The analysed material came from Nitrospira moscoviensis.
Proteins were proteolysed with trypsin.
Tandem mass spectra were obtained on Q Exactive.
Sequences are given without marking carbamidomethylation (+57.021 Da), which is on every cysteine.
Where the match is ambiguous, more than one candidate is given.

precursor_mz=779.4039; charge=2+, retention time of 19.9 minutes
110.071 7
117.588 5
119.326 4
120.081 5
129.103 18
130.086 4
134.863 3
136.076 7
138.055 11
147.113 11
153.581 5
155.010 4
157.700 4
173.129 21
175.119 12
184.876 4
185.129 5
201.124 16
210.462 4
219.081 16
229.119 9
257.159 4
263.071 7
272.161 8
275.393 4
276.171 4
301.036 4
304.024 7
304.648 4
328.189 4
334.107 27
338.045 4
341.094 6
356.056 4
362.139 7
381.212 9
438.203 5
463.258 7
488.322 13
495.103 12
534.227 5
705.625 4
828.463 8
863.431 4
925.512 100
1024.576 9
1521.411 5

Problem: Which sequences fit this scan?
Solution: TVAM(+15.99)DVPPQDVITR
Confidence: very strong

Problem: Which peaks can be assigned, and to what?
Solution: a2 173.129 | y1 175.119 | b2 201.124 | int AM(+15.99) 219.081 | int M(+15.99)D 263.071 | b3 272.161 | y2 276.171 | int DVI 328.189 | int AM(+15.99)D 334.107 | int M(+15.99)DV 362.139 | y8²⁺ 463.258 | y4 488.322 | b5 534.227 | y7 828.463 | y8 925.512 | y9 1024.576

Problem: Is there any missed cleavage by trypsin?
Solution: The peptide contains none.